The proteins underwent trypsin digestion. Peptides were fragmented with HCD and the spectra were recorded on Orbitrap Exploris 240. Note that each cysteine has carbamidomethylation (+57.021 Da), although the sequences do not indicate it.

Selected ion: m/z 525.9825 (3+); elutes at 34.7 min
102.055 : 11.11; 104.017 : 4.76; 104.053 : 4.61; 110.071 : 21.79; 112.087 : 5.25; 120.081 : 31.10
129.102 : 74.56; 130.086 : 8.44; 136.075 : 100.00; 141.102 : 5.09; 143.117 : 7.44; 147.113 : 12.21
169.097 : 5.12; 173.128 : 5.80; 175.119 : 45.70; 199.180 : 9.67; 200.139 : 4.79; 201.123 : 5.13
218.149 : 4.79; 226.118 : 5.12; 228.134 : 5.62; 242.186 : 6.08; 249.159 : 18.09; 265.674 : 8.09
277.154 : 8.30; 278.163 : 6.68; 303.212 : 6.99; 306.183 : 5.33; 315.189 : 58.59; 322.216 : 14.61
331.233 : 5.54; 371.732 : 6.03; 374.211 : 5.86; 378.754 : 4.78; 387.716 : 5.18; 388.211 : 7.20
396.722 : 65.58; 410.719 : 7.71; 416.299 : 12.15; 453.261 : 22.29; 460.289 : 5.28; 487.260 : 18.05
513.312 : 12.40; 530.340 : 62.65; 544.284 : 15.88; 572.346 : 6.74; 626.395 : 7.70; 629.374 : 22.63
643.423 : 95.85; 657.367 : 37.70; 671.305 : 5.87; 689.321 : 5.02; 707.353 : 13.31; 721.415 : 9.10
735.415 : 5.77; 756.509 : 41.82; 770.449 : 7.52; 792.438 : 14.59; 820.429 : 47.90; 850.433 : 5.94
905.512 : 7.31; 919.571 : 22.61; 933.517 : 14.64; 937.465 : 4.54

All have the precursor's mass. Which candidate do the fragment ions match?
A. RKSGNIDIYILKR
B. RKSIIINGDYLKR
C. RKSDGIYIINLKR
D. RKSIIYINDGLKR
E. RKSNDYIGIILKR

Option C.

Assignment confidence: 99%
Annotation: 112.087 -> imm R-NH3, 136.075 -> imm Y, 175.119 -> y1, 200.139 -> y3-NH3++, 228.134 -> IN internal, 242.186 -> LK internal, 249.159 -> IY-CO internal, 265.674 -> y4++, 277.154 -> IY internal, 303.212 -> y2, 322.216 -> y5++, 378.754 -> y6++, 410.719 -> b7++, 416.299 -> y3, 460.289 -> y7++, 487.260 -> b4, 513.312 -> y4-NH3, 530.340 -> y4, 544.284 -> b5, 626.395 -> y5-NH3, 629.374 -> a6, 643.423 -> y5, 657.367 -> b6, 756.509 -> y6, 792.438 -> a7, 820.429 -> b7, 919.571 -> y7, 933.517 -> b8